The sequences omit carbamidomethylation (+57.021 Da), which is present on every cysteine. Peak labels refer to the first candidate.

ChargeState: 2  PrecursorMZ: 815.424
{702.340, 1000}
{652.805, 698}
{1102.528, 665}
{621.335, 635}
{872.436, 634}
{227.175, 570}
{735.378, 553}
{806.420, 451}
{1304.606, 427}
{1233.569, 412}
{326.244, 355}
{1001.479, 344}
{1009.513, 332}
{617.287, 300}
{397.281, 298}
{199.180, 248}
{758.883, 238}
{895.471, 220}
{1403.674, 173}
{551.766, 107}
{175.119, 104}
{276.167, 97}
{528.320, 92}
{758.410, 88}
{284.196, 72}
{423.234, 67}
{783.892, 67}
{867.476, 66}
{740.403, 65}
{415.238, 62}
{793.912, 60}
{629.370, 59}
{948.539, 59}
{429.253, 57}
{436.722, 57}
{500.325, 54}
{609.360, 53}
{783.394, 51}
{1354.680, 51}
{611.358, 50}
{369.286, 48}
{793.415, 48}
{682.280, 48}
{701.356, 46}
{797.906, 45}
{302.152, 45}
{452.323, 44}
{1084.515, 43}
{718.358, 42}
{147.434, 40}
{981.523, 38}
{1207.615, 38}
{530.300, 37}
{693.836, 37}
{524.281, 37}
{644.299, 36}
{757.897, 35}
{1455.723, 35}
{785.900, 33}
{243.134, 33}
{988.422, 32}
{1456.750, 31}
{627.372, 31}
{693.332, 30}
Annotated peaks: 175.119 (y1), 199.180 (a2), 227.175 (b2), 276.167 (y2), 284.196 (internal LVA), 302.152 (internal VAM), 326.244 (b3), 369.286 (a4), 397.281 (b4), 415.238 (internal LVAM), 423.234 (y3), 436.722 (y7++), 500.325 (a5), 524.281 (y4), 528.320 (b5), 551.766 (y9++), 611.358 (b6-H2O), 617.287 (y10++), 621.335 (y5), 629.370 (b6), 652.805 (y11++), 693.332 (y12-H2O++), 693.836 (y12-H2O++ isotope), 702.340 (y12++), 718.358 (y6-NH3), 735.378 (y6), 740.403 (b7-H2O), 758.410 (b7), 758.883 (y13++), 806.420 (parent-H2O++), 867.476 (a8), 872.436 (y7), 895.471 (b8), 981.523 (a9), 1001.479 (y8), 1009.513 (b9), 1084.515 (y9-H2O), 1102.528 (y9), 1207.615 (b11), 1233.569 (y10), 1304.606 (y11), 1354.680 (b12), 1403.674 (y12), 1455.723 (b13)
Peptide matches: {"LLVAMTEHNPTFTR": "99%"}
Modified residues: none; Elemental formula: C72H116N20O21S; Theoretical neutral mass: 1628.8345 Da; Bond coverage: 13 of 13

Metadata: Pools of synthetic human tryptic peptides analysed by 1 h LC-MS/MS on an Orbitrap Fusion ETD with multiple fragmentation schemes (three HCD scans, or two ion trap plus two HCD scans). Experimental condition: run type: standard. Peptides were fragmented with HCD. These are synthetic peptides, not a digest.